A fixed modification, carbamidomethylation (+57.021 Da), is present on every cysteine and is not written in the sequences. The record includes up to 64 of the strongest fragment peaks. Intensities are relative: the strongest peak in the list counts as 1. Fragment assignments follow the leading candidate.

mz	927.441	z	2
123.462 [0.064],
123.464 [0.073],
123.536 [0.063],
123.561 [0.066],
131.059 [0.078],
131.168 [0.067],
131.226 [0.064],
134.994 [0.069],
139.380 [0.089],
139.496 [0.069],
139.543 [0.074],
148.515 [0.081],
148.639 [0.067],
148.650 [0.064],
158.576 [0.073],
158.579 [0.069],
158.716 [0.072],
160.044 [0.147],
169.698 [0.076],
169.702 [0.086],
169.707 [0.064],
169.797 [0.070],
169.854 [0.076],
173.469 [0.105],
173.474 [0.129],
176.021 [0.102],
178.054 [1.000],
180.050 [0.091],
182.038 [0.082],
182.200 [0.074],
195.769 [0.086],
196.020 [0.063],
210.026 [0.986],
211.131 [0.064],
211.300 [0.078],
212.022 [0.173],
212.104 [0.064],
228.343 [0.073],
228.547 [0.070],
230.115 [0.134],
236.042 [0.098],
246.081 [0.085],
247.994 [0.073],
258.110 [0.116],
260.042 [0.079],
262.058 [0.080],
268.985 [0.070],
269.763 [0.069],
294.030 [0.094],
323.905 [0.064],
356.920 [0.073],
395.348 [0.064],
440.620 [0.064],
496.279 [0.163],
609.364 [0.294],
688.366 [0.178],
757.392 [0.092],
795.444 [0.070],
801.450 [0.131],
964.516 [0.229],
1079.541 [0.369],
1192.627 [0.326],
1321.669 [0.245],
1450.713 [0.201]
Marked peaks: y6 = 688.366, y7 +L = 801.450, y8 +Y = 964.516, y9 +D = 1079.541, y10 +L = 1192.627, y11 +E = 1321.669, y12 +E = 1450.713, b3-H2O = 258.110
Assignment: SSTQEELDYLRDDLGL, probability 90%
Modified residues: none | Calculated monoisotopic mass: 1852.8691 Da | Intensity explained: 21% | Bond coverage: 7 of 15 | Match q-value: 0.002 | Order taken from the database: S1-Q4, R11-L16

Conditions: The sample originates from Candidatus Kuenenia stuttgartensis. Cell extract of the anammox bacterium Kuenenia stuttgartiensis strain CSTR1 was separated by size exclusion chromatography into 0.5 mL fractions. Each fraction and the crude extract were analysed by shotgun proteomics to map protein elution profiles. Conditions of this sample: run type: fraction series; strain: CSTR1; material: cell extract; extract: size exclusion fraction F17 (0.5 mL); fraction: F17. Enzyme: trypsin. Acquisition: HCD on Orbitrap Fusion.